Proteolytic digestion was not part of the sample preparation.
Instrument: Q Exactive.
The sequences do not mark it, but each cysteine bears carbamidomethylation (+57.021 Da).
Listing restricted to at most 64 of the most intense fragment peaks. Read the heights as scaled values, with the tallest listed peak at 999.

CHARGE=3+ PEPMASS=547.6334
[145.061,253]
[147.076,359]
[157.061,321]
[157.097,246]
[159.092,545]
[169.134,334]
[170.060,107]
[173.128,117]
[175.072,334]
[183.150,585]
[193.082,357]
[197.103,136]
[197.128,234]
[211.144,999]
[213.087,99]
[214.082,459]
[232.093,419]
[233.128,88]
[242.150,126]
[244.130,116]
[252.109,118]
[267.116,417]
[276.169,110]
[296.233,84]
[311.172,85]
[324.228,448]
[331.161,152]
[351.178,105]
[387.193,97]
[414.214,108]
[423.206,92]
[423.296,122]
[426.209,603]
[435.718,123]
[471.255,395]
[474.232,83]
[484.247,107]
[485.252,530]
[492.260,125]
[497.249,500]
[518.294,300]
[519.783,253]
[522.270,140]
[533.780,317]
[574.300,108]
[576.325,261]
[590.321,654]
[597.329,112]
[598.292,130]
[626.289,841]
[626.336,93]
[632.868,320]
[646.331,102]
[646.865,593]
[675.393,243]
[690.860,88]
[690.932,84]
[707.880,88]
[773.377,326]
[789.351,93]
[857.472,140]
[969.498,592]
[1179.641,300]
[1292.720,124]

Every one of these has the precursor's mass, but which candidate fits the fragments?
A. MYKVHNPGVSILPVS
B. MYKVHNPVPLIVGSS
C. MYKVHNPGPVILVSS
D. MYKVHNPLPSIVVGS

B, namely MYKVHNPVPLIVGSS. Matched b and y ion counts: 5 for A, 13 for B, 6 for C and 6 for D.

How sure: very high
Matched peaks:
175.072 → y2-H2O
193.082 → y2
232.093 → y3-H2O
244.130 → int. VGS
267.116 → a2
311.172 → int. NPV
324.228 → int. PLI
331.161 → y4-H2O
351.178 → int. VHN
387.193 → b6^2+
423.206 → b3
423.296 → int. VPLI
435.718 → b7^2+
485.252 → b8^2+
522.270 → b4
533.780 → b9^2+
590.321 → b10^2+
646.865 → b11^2+
773.377 → b6
969.498 → b8
1179.641 → b10
1292.720 → b11